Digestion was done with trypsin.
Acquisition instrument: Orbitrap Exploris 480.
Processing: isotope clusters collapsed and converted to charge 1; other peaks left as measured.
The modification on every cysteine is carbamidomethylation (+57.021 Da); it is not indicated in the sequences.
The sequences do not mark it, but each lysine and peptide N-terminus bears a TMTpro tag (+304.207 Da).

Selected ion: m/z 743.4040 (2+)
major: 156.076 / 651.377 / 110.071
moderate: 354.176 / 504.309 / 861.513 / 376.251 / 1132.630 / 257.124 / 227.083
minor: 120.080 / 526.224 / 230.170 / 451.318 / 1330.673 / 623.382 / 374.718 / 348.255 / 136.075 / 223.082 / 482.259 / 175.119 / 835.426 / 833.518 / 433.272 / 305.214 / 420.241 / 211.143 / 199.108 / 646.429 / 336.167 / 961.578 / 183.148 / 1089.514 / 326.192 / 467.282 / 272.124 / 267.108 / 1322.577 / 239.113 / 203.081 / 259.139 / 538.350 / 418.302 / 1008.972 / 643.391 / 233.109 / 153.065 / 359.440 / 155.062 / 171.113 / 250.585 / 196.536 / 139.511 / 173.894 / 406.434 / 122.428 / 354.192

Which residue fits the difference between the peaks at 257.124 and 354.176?
The gap is 97.052, which matches proline (P), residue mass 97.053.

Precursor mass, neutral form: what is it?
1484.793 Da. Working: subtract the proton mass 1.00728 from the m/z, then multiply by 2.

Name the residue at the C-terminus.
Histidine (H).

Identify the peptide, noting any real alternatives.
AQFPLVGDPTH - 0.99

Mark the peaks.
110.071: immonium H; 120.080: immonium F; 156.076: y(1); 171.113: int(PT-CO); 183.148: int(PL-CO); 199.108: int(PT); 211.143: int(PL); 239.113: y(2)-H2O; 257.124: y(2); 272.124: int(VGD); 305.214: cleaved tag; 336.167: y(3)-H2O; 348.255: a(1); 354.176: y(3); 376.251: b(1); 482.259: int(PLVGD); 504.309: b(2); 526.224: y(5); 623.382: a(3); 651.377: b(3); 833.518: a(5); 835.426: y(8); 861.513: b(5); 1132.630: b(8)

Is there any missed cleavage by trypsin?
None.

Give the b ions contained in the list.
b1, b2, b3, b5 and b8.

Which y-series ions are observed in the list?
y1, y2, y3, y5 and y8.